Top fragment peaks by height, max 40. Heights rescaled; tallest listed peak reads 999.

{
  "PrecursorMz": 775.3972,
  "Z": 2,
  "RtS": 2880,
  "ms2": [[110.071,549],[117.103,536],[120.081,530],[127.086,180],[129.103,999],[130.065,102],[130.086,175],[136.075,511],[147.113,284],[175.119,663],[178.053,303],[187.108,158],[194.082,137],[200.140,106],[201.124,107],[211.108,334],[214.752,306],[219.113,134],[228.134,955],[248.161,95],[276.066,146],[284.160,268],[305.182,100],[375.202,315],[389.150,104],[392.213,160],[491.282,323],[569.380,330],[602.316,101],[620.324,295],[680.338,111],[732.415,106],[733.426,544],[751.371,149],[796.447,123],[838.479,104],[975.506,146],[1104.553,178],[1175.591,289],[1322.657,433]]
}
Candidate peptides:
  VQFAENQIEVSGTK - 99%
PTMs: none | Elemental formula: C67H108N18O24 | Bond coverage: 10 of 13 | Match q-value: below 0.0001
Marked peaks: F immonium = 120.081; y1-18 = 129.103; y1-17 = 130.086; y1 = 147.113; int(VS) = 187.108; a2 = 200.140; b2-17 = 211.108; int(FA) = 219.113; b2 = 228.134; y2 = 248.161; y3 = 305.182; b3 = 375.202; y4 = 392.213; y5 = 491.282; y6-18 = 602.316; y6 = 620.324; y9 = 975.506; y10 = 1104.553; y11 = 1175.591; y12 = 1322.657

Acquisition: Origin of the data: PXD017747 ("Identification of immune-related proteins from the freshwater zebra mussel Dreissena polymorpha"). Source species: Dreissena polymorpha. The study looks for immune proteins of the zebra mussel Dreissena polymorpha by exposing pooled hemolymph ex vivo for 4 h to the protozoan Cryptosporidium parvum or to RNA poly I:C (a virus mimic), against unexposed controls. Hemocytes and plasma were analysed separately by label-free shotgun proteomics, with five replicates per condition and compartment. Proteins were subjected to digestion with trypsin. For these measurements the instrument was Q Exactive HF.